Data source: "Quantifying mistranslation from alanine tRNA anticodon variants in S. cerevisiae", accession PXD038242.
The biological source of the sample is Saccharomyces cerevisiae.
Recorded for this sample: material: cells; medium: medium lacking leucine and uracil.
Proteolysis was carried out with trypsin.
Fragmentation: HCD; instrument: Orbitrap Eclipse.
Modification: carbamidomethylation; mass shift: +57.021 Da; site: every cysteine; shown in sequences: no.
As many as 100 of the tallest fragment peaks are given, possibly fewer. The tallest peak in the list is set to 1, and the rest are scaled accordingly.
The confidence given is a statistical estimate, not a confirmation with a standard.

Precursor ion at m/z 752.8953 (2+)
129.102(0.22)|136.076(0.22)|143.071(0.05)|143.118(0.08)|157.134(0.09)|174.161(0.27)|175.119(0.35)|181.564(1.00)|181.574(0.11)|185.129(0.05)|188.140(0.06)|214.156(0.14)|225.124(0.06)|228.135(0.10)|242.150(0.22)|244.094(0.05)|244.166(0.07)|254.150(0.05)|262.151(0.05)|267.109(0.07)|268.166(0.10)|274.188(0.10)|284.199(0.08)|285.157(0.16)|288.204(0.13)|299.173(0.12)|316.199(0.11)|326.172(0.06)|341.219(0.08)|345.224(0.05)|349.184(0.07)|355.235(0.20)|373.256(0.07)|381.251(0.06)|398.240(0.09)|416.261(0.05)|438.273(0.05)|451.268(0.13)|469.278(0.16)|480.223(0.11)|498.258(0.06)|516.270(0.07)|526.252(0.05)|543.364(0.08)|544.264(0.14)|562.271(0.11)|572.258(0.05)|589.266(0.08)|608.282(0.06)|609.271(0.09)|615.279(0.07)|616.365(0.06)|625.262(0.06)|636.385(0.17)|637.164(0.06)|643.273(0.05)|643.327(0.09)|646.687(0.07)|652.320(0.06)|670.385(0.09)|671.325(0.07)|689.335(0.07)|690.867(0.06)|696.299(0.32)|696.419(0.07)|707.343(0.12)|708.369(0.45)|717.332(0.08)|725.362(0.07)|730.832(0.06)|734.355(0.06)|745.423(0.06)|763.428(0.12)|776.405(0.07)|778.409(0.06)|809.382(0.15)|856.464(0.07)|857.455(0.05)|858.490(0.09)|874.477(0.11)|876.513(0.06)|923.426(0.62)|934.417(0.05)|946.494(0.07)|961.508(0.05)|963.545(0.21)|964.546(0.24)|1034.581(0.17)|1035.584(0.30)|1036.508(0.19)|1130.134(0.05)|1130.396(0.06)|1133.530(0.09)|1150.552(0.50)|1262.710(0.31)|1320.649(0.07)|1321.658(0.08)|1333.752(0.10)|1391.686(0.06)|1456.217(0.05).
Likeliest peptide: LAK[Acetyl]NINLSEMSSR
Est. probability: 99%
Monoisotopic mass: 1503.7715 Da
Explained intensity: 30%
Bonds covered: 12 of 12
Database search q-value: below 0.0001
Source protein: Serine/threonine-protein kinase TOR2 (TOR2, P32600)
Protein positions: 1110-1122
Precursor neutral mass: 1503.776 Da
Order not shown by the fragments: none
Fragment ions: [(175.119, "y1"), (262.151, "y2"), (349.184, "y3"), (480.223, "y4"), (609.271, "y5"), (696.299, "y6"), (809.382, "y7"), (923.426, "y8"), (1036.508, "y9"), (1150.552, "y10"), (1320.649, "y11"), (1391.686, "y12"), (185.129, "b2"), (355.235, "b3"), (469.278, "b4"), (1133.530, "y10-NH3"), (652.320, "y11-NH3(2+)"), (451.268, "b4-H2O"), (157.134, "a2"), (341.219, "int(INL)"), (398.240, "int(K[Acetyl]NI)"), (143.118, "imm. K(ac)"), (1321.658, "y11+i")]